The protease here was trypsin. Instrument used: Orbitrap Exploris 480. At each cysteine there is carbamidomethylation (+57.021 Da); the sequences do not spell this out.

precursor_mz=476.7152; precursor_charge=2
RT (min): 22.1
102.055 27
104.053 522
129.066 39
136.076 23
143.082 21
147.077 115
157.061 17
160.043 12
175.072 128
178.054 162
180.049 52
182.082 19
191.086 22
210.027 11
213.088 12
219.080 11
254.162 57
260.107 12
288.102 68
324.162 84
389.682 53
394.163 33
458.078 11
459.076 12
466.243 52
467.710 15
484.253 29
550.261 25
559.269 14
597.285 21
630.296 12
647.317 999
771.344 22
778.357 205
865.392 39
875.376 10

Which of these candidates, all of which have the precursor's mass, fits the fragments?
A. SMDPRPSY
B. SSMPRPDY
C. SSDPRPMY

B

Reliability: 99%
Fragment matches: 104.053 immonium M, 136.076 immonium Y, 147.077 a2, 157.061 b2-H2O, 175.072 b2, 182.082 y1, 191.086 SM-CO internal, 213.088 PD internal, 219.080 SM internal, 254.162 PR internal, 288.102 b3-H2O, 324.162 y5++, 389.682 y6++, 394.163 y3, 466.243 PRPD internal, 467.710 precursor-H2O++, 550.261 y4, 559.269 b5, 630.296 y5-NH3, 647.317 y5, 771.344 b7, 778.357 y6, 865.392 y7